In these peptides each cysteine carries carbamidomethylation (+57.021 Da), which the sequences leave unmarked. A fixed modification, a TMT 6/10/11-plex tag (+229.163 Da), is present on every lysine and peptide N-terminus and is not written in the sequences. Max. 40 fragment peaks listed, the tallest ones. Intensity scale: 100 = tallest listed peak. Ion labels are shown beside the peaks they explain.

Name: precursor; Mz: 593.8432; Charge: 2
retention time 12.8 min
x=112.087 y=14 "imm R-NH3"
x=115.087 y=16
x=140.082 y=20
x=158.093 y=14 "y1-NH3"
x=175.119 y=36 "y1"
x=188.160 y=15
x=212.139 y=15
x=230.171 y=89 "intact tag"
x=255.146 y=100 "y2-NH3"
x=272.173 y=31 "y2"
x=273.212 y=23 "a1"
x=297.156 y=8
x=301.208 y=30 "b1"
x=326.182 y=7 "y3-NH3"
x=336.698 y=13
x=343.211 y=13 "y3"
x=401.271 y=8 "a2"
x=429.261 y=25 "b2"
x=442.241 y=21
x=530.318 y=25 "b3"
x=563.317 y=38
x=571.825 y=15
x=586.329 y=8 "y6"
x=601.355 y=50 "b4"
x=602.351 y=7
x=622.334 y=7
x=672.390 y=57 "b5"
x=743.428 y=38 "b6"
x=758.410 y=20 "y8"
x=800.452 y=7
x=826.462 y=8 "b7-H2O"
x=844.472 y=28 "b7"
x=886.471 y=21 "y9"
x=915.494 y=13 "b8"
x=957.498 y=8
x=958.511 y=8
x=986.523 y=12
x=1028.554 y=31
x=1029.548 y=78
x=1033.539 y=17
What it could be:
- AQTAAATAPR: 99%
Molecular formula: C47[13C]4H88N15[15N]O16 | Calculated mass: 1185.6669 Da | Error: +4.2 ppm | Share of listed intensity explained: 66% | Backbone bonds with an ion: 9 of 9 | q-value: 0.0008 | Taxon: Homo sapiens | Specificity: one end was not made by the enzyme | Stretches of unproven order: none

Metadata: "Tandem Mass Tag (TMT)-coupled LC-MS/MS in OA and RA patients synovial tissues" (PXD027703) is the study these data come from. The biological material was derived from Homo sapiens. Synovial tissue lysed in SDT buffer (SDS, Tris, DTT), trypsin digestion, TMT labelling, high pH reversed-phase fractionation into fractions, LC-MS/MS on Q Exactive. Recorded for this sample: run type: fraction series; material: synovial tissue; mixed groups: rheumatoid arthritis pools and osteoarthritis pools; extract: high pH reversed-phase peptide fraction. The sample was digested using trypsin. Spectra from Q Exactive, fragmentation method HCD.